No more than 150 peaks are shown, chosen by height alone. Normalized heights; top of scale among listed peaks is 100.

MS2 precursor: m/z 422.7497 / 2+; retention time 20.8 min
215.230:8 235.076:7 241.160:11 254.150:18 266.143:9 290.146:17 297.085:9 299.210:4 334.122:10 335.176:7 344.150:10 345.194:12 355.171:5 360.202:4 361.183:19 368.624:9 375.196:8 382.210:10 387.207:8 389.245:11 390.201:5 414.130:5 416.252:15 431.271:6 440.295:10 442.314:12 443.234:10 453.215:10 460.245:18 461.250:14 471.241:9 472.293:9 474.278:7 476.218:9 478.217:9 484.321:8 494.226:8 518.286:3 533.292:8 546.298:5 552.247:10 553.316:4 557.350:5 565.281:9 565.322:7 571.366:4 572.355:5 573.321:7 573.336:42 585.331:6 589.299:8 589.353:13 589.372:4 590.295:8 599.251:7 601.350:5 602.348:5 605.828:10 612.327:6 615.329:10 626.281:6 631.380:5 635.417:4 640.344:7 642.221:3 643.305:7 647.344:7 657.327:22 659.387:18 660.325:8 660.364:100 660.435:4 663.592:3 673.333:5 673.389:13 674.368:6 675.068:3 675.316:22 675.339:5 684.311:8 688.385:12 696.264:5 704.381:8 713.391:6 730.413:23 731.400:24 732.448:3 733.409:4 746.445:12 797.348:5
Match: LASLVAN[+0.9840]R
Match probability: 99%
Mods: deamidation on N7
Molecular formula: C36H65N11O12
Calculated mass: 843.4814 Da
Mass error: +4.1 ppm
Cleavages seen: 6 of 7
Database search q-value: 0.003
Protein's organism: Brucella abortus
Observed mass: 843.485 Da
Marked peaks: b3-H2O (254.15); y2 (290.15); y3-NH3 (344.15); y3 (361.18); y4 (460.25); b5 (484.32); y5 (573.34); y6 (660.36); y7-H2O (713.39); y7 (731.40)

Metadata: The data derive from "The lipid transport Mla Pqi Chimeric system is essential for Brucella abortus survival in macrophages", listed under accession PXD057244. Species sampled: Brucella abortus. Sample conditions: material: cell lysate; extract: Strep-tag affinity pull-down of MpcA (MagStrep XT beads). The proteins were cleaved with trypsin. Instrument | timsTOF Pro.